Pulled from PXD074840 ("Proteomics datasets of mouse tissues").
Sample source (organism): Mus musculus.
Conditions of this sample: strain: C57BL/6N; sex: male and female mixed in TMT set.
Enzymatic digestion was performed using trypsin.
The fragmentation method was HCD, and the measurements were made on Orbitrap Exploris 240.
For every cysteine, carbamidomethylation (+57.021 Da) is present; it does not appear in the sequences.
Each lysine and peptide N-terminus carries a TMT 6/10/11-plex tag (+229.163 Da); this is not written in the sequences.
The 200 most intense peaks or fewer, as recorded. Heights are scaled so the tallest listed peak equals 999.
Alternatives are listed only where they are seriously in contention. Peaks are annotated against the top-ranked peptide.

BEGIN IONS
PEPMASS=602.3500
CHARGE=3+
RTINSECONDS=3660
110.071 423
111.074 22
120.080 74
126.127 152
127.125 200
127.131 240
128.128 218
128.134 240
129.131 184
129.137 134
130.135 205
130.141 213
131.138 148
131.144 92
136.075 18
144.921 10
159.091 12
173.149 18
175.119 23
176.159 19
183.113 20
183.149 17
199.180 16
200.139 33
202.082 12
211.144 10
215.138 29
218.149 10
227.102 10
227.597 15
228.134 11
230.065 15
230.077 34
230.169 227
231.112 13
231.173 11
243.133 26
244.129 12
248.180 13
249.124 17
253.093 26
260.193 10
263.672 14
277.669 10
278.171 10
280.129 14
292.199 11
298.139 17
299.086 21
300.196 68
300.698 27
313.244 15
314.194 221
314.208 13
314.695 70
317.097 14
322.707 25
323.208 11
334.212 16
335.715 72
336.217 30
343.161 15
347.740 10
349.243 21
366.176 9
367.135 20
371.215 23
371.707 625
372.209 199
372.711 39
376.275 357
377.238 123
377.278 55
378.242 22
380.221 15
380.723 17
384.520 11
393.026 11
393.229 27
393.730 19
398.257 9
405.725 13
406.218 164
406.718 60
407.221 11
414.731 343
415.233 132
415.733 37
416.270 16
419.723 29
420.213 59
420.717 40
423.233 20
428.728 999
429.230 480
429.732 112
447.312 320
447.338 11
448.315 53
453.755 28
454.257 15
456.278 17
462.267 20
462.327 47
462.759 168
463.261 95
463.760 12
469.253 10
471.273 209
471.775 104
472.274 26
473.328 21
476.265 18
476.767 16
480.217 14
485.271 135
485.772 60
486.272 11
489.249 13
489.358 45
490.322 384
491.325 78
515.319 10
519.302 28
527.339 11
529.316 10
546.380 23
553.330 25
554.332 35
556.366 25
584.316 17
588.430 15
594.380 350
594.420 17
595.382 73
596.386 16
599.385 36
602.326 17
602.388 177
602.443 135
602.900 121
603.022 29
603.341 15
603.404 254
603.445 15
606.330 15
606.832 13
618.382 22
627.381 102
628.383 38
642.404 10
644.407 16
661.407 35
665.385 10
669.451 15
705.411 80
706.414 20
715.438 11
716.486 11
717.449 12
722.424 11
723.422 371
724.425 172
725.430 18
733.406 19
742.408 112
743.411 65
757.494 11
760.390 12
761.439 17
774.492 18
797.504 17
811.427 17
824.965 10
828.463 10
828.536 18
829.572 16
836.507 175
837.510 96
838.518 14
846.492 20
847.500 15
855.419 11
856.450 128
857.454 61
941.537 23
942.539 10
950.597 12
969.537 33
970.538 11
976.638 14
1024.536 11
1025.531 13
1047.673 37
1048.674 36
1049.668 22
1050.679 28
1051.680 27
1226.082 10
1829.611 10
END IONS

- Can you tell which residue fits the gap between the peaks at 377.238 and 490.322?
  The gap equals 113.084 and corresponds to leucine or isoleucine (L/I), which has a residue mass of 113.084.

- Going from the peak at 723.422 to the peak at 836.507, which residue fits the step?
  Measured gap 113.085 versus residue mass 113.084: a match to leucine or isoleucine (L/I).

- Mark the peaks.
  428.728 [b_5^2+]; 371.707 [b_4^2+]; 429.230 [b_5^2+ isotope]; 110.071 [Imm-H]; 490.322 [b_2]; 723.422 [y_4]; 376.275 [y_1]; 594.380 [y_3]; 447.312 [y_2]; 128.134 [reporter]; 127.131 [reporter]; 230.169 [intact tag]; 314.194 [b_3^2+]; 128.128 [reporter]; 130.141 [reporter]; 130.135 [reporter]; 127.125 [reporter]; 372.209 [b_4^2+ isotope]; 129.131 [reporter]; 836.507 [y_5]; 724.425 [y_4 isotope]; 126.127 [reporter]; 131.138 [reporter]; 485.271 [b_6^2+]; 129.137 [reporter]; 856.450 [b_5]; 377.238 [b_1]; 429.732 [b_5^2+ 2nd isotope]; 742.408 [b_4]; 627.381 [b_3]; 837.510 [y_5 isotope]; 131.144 [reporter]; 705.411 [y_4-H2O]; 491.325 [b_2 isotope]; 120.080 [Imm-F]; 595.382 [y_3 isotope]; 314.695 [b_3^2+ isotope]; 743.411 [b_4 isotope]; 857.454 [b_5 isotope]; 485.772 [b_6^2+ isotope]; 420.213 [b_5-NH3^2+]; 377.278 [y_1 isotope]; 448.315 [y_2 isotope]; 462.327 [a_2]; 420.717 [b_5-NH3^2+ isotope]; 372.711 [b_4^2+ 2nd isotope]; 628.383 [b_3 isotope]; 599.385 [a_3]; 230.077 [int DN]; 200.139 [int NI-CO]; 969.537 [b_6]; 419.723 [b_5-H2O^2+]; 215.138 [int IE-CO]; 243.133 [int IE]; 253.093 [int HD]; 941.537 [a_6]; 378.242 [b_1 isotope]; 111.074 [Imm-H isotope]; 349.243 [a_1]; 367.135 [int HDN]; 706.414 [y_4-H2O isotope]; 725.430 [y_4 2nd isotope]; 476.265 [b_6-H2O^2+]; 476.767 [b_6-H2O^2+ isotope]; 596.386 [y_3 2nd isotope]; 343.161 [int DNI]; 606.330 [b_8^2+]; 480.217 [int LHDN]; 838.518 [y_5 2nd isotope]; 606.832 [b_8^2+ isotope]; 202.082 [int DN-CO]; 486.272 [b_6^2+ 2nd isotope]; 970.538 [b_6 isotope]; 228.134 [int NI]; 231.173 [intact tag isotope]; 942.539 [a_6 isotope]; 366.176 [int LHD]

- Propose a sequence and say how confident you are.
  1. FLHDNIIEFAK: 99%